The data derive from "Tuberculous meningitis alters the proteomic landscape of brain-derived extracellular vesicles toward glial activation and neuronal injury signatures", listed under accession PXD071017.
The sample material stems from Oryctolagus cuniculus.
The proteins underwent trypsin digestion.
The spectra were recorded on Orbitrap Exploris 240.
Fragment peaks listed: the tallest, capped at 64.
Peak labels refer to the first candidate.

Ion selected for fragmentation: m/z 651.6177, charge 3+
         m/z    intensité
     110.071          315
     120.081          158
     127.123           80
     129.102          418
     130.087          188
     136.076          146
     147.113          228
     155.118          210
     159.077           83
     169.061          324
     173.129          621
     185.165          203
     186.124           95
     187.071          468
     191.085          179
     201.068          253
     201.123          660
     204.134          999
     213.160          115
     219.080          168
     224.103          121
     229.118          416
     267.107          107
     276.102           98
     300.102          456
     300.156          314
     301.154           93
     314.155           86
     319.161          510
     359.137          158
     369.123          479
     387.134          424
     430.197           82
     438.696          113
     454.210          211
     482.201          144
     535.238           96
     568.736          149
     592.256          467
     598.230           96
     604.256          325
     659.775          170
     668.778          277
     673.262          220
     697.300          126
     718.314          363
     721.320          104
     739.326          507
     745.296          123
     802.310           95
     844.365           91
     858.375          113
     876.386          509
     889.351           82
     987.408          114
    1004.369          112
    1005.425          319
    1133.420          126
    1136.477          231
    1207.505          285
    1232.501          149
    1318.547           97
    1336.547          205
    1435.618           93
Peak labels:
204.13 → y2+
201.12 → int SI
173.13 → int SI-CO
319.16 → y3+
876.39 → y8+
739.33 → y7+
187.07 → b2+
592.26 → y6+
300.10 → b3-H2O+
387.13 → b4-H2O+
129.10 → y1-H2O+
229.12 → int VE
718.31 → y13++
604.26 → y11++
169.06 → b2-H2O+
1005.43 → y9+
110.07 → immonium H
300.16 → int VEA
1207.51 → y11+
668.78 → y12++
201.07 → int MS-H2O
1136.48 → y10+
147.11 → y1+
1336.55 → y12+
185.17 → int IV-CO
130.09 → y1-NH3+
191.09 → int MS-CO
659.78 → y12-H2O++
219.08 → int MS
120.08 → immonium F
568.74 → y10++
213.16 → int IV
987.41 → y9-H2O+
438.70 → y8++
858.38 → y8-H2O+
267.11 → int EH
721.32 → y7-H2O+
276.10 → int GMS
1318.55 → y12-H2O+
535.24 → y5+
186.12 → y2-H2O+
1435.62 → y13+
159.08 → a2+
430.20 → y4-H2O+
Top candidate: EGMSIVEAMEHFGSEN(+0.98)GK (firm, 99%)
Precursor mass error: +1.1 ppm | Measured neutral mass: 1951.831 Da | Order taken from the database: E1-G2, M3-I5, S14-E15